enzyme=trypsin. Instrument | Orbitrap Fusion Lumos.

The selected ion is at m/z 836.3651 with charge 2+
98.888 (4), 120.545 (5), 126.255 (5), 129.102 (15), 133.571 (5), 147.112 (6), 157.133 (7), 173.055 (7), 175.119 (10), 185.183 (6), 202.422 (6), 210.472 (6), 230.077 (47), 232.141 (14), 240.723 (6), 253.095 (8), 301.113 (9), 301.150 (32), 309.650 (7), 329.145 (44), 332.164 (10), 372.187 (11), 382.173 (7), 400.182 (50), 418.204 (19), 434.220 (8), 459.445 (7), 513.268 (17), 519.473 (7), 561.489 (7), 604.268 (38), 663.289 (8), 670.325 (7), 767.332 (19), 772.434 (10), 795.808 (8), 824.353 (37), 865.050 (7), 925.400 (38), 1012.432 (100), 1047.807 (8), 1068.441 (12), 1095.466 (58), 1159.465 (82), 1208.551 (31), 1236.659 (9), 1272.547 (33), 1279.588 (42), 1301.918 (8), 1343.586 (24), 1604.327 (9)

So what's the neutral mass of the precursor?
The expression (m/z − 1.00728) × 2 evaluates to 1670.716 Da.

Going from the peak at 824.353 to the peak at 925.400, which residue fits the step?
Observed 101.047, residue mass 101.048, matched to threonine (T).

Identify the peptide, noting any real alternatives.
- DGGVAIM[Oxidation]STGYGEGEGR, probability 0.99

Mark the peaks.
173.055 b2, 175.119 y1, 230.077 b3, 232.141 y2, 301.150 a4, 329.145 b4, 332.164 internal AIM[Oxidation], 372.187 a5, 382.173 b5-H2O, 400.182 b5, 418.204 y4, 513.268 b6, 604.268 y6, 663.289 y13-H2O(2+), 767.332 y7, 824.353 y8, 925.400 y9, 1012.432 y10, 1095.466 y11-CH4SO, 1159.465 y11, 1208.551 y12-CH4SO, 1272.547 y12, 1279.588 y13-CH4SO, 1343.586 y13

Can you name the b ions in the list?
b2, b3, b4, b5 and b6.

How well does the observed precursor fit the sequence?
Since the calculated m/z is 836.3676, the error works out to -3.0 ppm.